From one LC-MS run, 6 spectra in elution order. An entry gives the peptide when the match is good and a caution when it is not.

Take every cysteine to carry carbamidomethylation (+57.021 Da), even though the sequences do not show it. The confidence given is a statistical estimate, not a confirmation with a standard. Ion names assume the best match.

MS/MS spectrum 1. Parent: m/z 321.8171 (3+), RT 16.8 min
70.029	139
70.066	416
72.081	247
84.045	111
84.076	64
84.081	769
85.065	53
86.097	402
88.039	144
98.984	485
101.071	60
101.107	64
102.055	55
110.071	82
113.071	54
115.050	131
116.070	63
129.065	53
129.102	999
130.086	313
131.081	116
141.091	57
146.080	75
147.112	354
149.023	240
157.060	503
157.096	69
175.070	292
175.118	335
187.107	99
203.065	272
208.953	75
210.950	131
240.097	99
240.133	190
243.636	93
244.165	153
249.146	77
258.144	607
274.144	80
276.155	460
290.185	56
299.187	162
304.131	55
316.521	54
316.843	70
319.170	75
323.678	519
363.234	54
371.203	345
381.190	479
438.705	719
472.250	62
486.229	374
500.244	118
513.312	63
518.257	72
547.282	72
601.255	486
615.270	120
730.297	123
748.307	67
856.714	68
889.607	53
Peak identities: y1 at 147.112; y2 at 276.155; y4 at 547.282; y4++ at 274.144; y5++ at 323.678; y6++ at 381.190; y7++ at 438.705; b2 at 203.065; y1-H2O at 129.102; y1-NH3 at 130.086; y2-H2O at 258.144; a2 at 175.070; DVR internal at 371.203; DDVR internal at 486.229; VRDE internal at 500.244; Imm-V at 72.081; Imm-E-H2O at 84.045; Imm-K-NH3 at 84.081; Imm-D at 88.039; Imm-K at 101.107; Imm-E at 102.055
Sequences that fit:
1. SDDVRDEK [99%]
Chemical formula: C37H62N12O18 | Peptide ends: one end was not made by the enzyme

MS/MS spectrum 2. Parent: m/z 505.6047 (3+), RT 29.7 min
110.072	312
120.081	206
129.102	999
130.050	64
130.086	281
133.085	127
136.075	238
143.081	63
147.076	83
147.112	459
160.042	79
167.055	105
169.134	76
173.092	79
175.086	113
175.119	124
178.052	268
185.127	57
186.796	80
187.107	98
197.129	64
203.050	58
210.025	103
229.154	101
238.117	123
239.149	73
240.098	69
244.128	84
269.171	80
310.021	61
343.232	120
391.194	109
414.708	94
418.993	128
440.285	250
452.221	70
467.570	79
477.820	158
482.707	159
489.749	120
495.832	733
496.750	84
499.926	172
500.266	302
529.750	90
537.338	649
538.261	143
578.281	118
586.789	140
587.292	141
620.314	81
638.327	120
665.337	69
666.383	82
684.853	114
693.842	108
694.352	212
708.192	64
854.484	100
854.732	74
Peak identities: y1 at 147.112; y3 at 343.232; y4 at 440.285; y5 at 537.338; y5++ at 269.171; y6 at 666.383; y10++ at 620.314; b3 at 391.194; b8++ at 538.261; b9++ at 586.789; b11++ at 684.853; y1-H2O at 129.102; y1-NH3 at 130.086; y2-NH3 at 229.154; y8-H2O++ at 489.749; b8-NH3++ at 529.750; b9-NH3++ at 578.281; precursor-NH3+++ at 499.926; Imm-F at 120.081; b9++ isotope at 587.292
Sequences that fit:
1. KFDKW[Oxidation]QEPPPVK [70%]
2. something else [30%]

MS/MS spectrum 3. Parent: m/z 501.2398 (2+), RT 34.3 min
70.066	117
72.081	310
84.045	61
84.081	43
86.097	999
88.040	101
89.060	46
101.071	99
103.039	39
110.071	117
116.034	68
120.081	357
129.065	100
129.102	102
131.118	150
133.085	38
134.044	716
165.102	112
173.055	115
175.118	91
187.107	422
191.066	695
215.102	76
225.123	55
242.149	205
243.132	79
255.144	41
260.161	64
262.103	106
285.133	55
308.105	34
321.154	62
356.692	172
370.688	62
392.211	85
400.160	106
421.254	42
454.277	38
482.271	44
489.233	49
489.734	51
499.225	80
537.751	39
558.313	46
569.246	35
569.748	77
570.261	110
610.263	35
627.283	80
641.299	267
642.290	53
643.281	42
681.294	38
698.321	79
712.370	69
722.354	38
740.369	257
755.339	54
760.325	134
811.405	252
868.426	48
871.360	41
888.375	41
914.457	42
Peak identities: y1 at 134.044; y2 at 191.066; y3 at 262.103; y7 at 760.325; y8 at 888.375; b2 at 242.149; b5 at 641.299; b5++ at 321.154; b6 at 740.369; b6++ at 370.688; b7 at 811.405; b8 at 868.426; y1-H2O at 116.034; y2-H2O at 173.055; y8-NH3 at 871.360; b2-NH3 at 225.123; b6-H2O at 722.354; a6 at 712.370; AG internal at 129.065; DV-CO internal at 187.107; DV internal at 215.102; FH internal at 285.133; FHD internal at 400.160; FHDV internal at 499.225; Imm-V at 72.081; Imm-Q-NH3 at 84.045; Imm-L/I at 86.097; Imm-D at 88.040; Imm-Q at 101.071; Imm-H at 110.071; Imm-F at 120.081
Sequences that fit:
1. LQFHDVAGD [99%]
Chemical formula: C44H64N12O15 | Peptide ends: one end was not made by the enzyme

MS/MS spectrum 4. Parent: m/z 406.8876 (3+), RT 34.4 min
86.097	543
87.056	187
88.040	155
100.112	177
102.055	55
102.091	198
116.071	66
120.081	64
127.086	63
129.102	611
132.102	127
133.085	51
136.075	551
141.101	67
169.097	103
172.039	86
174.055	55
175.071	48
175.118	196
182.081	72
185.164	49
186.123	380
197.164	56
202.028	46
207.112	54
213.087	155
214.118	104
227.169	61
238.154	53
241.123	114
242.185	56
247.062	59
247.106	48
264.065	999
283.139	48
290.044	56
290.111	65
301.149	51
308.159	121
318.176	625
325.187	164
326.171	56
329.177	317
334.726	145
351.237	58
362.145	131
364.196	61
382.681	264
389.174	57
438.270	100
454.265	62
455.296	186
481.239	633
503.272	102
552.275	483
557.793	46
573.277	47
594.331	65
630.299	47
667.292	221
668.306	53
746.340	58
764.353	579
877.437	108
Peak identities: y1 at 175.118; y2 at 318.176; y3 at 481.239; y3++ at 241.123; y4 at 552.275; y6 at 764.353; y6++ at 382.681; y7 at 877.437; y8++ at 503.272; b2 at 214.118; b4 at 455.296; y2-NH3 at 301.149; y6-H2O at 746.340; b3-NH3 at 325.187; b4-NH3 at 438.270; a1 at 87.056; a2 at 186.123; PD internal at 213.087; KL internal at 242.185; LPD internal at 326.171; KLPD internal at 454.265; Imm-L/I at 86.097; Imm-D at 88.040; Imm-Y at 136.075
Sequences that fit:
1. NVKLPDAYE[Methyl]R [90%]
Chemical formula: C54H87N15O17

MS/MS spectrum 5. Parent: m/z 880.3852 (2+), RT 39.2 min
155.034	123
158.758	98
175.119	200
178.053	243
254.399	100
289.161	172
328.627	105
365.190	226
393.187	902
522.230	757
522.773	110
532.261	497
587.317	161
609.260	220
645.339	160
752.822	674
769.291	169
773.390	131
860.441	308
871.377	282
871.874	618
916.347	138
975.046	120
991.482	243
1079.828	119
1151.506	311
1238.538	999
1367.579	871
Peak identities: y1 at 175.119; y2 at 289.161; y4 at 532.261; y5 at 645.339; y7 at 860.441; y8 at 991.482; y9 at 1151.506; y10 at 1238.538; y11 at 1367.579; y12++ at 752.822; b3 at 393.187; b4 at 522.230; b5 at 609.260; b6 at 769.291; a3 at 365.190; precursor-H2O++ at 871.377; precursor-NH3++ at 871.874
Sequences that fit:
1. [Formyl]-NIHESCMSQIGWNR [90%]
Chemical formula: C72H110N24O24S2

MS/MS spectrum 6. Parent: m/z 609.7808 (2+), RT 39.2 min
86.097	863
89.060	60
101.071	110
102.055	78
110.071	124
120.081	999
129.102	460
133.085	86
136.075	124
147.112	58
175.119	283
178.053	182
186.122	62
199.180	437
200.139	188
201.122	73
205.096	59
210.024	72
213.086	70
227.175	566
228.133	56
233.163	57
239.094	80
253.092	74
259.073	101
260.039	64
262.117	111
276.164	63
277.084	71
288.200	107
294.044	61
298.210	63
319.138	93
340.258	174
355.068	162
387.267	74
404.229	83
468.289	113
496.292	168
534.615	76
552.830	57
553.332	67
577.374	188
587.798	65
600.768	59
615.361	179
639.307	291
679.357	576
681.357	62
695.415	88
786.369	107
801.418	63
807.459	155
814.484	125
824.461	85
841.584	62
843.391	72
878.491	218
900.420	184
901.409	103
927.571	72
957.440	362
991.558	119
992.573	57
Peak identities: y1 at 147.112; y7 at 639.307; y8 at 786.369; y9 at 843.391; y10 at 900.420; y11 at 957.440; b3 at 262.117; b4 at 319.138; y1-H2O at 129.102; y2-H2O at 186.122; precursor-H2O++ at 600.768; Imm-F at 120.081
Sequences that fit:
1. GGFGGGFGGSFSGK [90%]
Chemical formula: C55H75N15O17 | Peptide ends: one end was not made by the enzyme

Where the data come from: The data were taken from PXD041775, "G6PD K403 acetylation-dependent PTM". Sample source (organism): Homo sapiens. The study asks which posttranslational modifications of G6PD depend on acetylation of lysine 403. Site-specifically acetylated, Flag-tagged G6PD (acetyl-K403, or a control variant) was expressed in HEK293T cells by genetic code expansion, co-expressed with active Fyn kinase or catalytically inactive Fyn. It was then immunoprecipitated and analysed by LC-MS/MS for modification sites. Sample details: strain: HEK293T; material: immunoprecipitated Flag-tagged G6PD (gel band); extract: anti-Flag immunoprecipitation, in-gel tryptic digest. The protease used was trypsin. Mass spectrometer Q Exactive, fragmentation HCD.